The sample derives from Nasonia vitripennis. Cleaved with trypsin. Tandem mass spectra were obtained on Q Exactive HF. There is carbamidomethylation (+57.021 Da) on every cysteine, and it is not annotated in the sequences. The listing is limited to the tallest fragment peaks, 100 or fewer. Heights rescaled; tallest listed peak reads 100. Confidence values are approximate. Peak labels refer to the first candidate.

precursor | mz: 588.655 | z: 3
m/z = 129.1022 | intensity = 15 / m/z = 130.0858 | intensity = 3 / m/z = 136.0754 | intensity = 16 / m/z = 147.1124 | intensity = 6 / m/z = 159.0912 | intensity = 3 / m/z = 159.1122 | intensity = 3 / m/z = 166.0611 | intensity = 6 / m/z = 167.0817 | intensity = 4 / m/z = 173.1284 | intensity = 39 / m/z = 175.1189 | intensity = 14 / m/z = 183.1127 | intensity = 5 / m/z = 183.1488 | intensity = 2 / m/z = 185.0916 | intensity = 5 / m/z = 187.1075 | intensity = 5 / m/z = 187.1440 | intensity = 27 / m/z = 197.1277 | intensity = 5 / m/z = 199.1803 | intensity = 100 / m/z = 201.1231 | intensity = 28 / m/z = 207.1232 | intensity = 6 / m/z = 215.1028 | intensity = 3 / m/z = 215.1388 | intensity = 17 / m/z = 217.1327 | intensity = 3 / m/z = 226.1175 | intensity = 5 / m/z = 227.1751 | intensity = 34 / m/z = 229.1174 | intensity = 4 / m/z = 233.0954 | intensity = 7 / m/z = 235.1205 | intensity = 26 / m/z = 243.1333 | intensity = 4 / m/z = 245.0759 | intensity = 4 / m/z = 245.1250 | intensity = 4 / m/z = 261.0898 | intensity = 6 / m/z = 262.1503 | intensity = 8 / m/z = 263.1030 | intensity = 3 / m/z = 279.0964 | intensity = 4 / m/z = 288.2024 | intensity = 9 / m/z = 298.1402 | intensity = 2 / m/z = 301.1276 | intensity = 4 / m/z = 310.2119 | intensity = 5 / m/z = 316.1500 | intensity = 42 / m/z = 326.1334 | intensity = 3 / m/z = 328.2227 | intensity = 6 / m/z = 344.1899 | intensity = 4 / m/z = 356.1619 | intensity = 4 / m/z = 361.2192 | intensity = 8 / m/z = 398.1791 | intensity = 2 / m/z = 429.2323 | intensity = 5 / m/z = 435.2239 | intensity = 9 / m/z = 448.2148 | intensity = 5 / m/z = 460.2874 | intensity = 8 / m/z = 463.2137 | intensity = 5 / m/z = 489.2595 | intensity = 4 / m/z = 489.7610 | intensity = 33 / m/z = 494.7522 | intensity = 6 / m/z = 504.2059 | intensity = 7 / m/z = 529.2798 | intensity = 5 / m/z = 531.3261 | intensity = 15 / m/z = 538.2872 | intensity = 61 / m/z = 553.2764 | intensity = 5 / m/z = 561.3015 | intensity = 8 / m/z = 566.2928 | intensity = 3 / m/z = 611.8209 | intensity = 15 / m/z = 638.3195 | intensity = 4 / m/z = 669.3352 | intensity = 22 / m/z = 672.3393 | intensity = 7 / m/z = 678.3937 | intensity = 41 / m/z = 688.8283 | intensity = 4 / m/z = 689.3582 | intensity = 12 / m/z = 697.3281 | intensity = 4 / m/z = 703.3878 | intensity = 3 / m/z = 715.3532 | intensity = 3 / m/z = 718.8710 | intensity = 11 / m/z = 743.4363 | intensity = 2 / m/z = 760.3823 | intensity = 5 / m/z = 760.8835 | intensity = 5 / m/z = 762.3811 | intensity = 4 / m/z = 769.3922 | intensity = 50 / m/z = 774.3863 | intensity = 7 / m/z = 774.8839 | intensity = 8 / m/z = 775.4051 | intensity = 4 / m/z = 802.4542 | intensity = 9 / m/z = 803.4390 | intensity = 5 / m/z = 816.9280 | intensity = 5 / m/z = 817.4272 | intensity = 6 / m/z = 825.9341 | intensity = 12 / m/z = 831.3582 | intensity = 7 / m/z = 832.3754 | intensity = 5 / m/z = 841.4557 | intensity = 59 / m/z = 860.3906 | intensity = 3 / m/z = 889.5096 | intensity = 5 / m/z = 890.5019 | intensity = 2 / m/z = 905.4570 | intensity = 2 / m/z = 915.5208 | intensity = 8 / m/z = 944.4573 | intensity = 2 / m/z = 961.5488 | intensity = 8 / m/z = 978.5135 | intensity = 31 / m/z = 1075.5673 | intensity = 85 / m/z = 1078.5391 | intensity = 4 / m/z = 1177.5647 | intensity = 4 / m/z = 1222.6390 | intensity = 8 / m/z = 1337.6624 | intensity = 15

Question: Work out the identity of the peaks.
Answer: 175.1189 = y(1), 262.1503 = y(2), 361.2192 = y(3), 460.2874 = y(4), 531.3261 = y(5), 678.3937 = y(6), 841.4557 = y(7), 978.5135 = y(8), 489.7610 = y(8)²⁺, 1075.5673 = y(9), 538.2872 = y(9)²⁺, 1222.6390 = y(10), 611.8209 = y(10)²⁺, 1337.6624 = y(11), 669.3352 = y(11)²⁺, 718.8710 = y(12)²⁺, 769.3922 = y(13)²⁺, 825.9341 = y(14)²⁺, 227.1751 = b(2), 328.2227 = b(3), 245.1250 = y(2)-NH3, 344.1899 = y(3)-NH3, 529.2798 = y(9)-H2O²⁺, 760.3823 = y(13)-H2O²⁺, 760.8835 = y(13)-NH3²⁺, 816.9280 = y(14)-H2O²⁺, 817.4272 = y(14)-NH3²⁺, 310.2119 = b(3)-H2O, 199.1803 = a(2), 159.1122 = VS-CO internal, 173.1284 = TV-CO internal, 183.1127 = TV-H2O internal, 187.1075 = VS internal, 187.1440 = LT-CO internal, 197.1277 = LT-H2O internal, 201.1231 = TV internal, 207.1232 = PH-CO internal, 215.1028 = VD internal, 215.1388 = LT internal, 235.1205 = PH internal, 263.1030 = DF internal, 298.1402 = TVD-H2O internal, 301.1276 = HY internal, 316.1500 = TVD internal, 398.1791 = PHY internal, 429.2323 = LTVD internal, 715.3532 = PHYFAV internal, 136.0754 = immonium Y

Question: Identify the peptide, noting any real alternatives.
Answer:
- ILTVDFPHYFAVVSR (0.99)

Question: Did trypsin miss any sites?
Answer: No, none.

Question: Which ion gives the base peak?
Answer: At m/z 199.1803 the ion is a(2), which denotes the first 2 residues (IL), charge 1+, minus CO.